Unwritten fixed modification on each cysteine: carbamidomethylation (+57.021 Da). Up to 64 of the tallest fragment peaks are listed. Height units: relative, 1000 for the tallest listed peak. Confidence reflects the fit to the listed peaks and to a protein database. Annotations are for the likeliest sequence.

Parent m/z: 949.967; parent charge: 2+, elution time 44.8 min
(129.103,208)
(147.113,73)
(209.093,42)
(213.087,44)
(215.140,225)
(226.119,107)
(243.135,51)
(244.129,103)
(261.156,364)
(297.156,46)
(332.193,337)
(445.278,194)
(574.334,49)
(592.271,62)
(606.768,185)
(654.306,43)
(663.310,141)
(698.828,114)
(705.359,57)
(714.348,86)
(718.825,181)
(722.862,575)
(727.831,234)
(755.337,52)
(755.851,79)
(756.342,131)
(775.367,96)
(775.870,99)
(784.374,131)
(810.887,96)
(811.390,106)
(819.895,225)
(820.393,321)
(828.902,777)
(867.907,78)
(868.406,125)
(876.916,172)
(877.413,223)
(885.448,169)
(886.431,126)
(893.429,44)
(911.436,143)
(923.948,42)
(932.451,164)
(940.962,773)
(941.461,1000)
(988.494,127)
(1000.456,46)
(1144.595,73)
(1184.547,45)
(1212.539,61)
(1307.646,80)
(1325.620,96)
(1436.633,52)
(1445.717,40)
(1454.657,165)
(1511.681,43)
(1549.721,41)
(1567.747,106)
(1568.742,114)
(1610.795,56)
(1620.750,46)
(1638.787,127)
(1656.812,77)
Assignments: 147.113 -> y1, 261.156 -> y2, 332.193 -> y3, 445.278 -> y4, 705.359 -> y6, 988.494 -> y8, 1144.595 -> y9, 1307.646 -> y10, 722.862 -> y11(2+), 1656.812 -> y13, 828.902 -> y13(2+), 885.448 -> y14(2+), 243.135 -> b2, 592.271 -> b5, 755.337 -> b6, 911.436 -> b7, 1325.620 -> b10, 663.310 -> b10(2+), 1454.657 -> b11, 727.831 -> b11(2+), 1567.747 -> b12, 784.374 -> b12(2+), 1638.787 -> b13, 819.895 -> b13(2+), 876.916 -> b14(2+), 129.103 -> y1-H2O, 244.129 -> y2-NH3, 714.348 -> y11-NH3(2+), 820.393 -> y13-NH3(2+), 893.429 -> b7-H2O, 654.306 -> b10-H2O(2+), 1436.633 -> b11-H2O, 718.825 -> b11-H2O(2+), 1549.721 -> b12-H2O, 775.367 -> b12-H2O(2+), 1620.750 -> b13-H2O, 810.887 -> b13-H2O(2+), 867.907 -> b14-H2O(2+), 868.406 -> b14-NH3(2+), 215.140 -> a2, 940.962 -> p-H2O(2+), 941.461 -> p-NH3(2+), 213.087 -> internal PD, 775.870 -> b12-H2O(2+) iso1, 811.390 -> b13-H2O(2+) iso1, 877.413 -> b14(2+) iso1, 1568.742 -> b12 iso1
Peptide candidates:
1. ELPDHYRPWMEIANK - 0.99
Calculated monoisotopic mass: 1897.9145 Da; Order not fixed by the main ion series: P3-D4, P8-W9

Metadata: Taxon: Homo sapiens. The digesting enzyme was trypsin. Fragmentation technique: HCD.